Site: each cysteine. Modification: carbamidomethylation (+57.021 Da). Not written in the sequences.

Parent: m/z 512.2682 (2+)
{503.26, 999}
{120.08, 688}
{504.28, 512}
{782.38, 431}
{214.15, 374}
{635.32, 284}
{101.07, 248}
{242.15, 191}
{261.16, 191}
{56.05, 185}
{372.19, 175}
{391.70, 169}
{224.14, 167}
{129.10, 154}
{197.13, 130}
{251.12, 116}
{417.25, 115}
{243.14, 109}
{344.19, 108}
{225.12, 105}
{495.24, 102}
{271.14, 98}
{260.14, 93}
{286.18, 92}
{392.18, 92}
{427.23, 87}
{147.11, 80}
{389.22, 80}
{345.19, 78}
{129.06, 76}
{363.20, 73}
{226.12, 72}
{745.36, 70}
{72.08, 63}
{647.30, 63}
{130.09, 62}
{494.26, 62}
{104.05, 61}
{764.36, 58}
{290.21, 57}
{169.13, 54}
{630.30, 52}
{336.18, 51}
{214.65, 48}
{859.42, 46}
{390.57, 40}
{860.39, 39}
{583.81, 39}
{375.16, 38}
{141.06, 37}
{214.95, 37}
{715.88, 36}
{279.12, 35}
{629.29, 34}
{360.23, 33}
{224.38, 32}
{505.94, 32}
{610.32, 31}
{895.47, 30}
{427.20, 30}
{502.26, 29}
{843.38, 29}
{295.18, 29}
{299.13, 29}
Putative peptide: QLFMSGVNK
Chance of being right: 99%
Other candidates: none in contention
Calculated monoisotopic mass: 1022.5219 Da; Precursor error: -0.1 ppm; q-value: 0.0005; Protein match: ADP/ATP translocase (SLC25A31, F7DPW3); Location: 113-121; Measured neutral mass: 1022.522 Da
Peak assignments: 147.11 -> y1; 261.16 -> y2; 360.23 -> y3; 417.25 -> y4; 504.28 -> y5; 635.32 -> y6; 782.38 -> y7; 391.70 -> y7^2; 895.47 -> y8; 242.15 -> b2; 389.22 -> b3; 129.10 -> y1-H2O; 130.09 -> y1-NH3; 243.14 -> y2-H2O; 764.36 -> y7-H2O; 224.14 -> b2-H2O; 225.12 -> b2-NH3; 372.19 -> b3-NH3; 502.26 -> b4-H2O; 647.30 -> b6-NH3; 745.36 -> b7-H2O; 859.42 -> b8-H2O; 860.39 -> b8-NH3; 101.07 -> a1; 214.15 -> a2; 503.26 -> parent-H2O^2; 271.14 -> internal GVN; 279.12 -> internal FM; 72.08 -> V immonium; 104.05 -> M immonium; 120.08 -> F immonium

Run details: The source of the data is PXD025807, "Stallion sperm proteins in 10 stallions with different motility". Species sampled: Equus caballus. Conditions of this sample: material: spermatozoa; method: reversed-phase UHPLC, positive ESI, Q-TOF, auto MS/MS, label-free. Enzyme used for proteolysis: trypsin. Fragmentation was done with CID.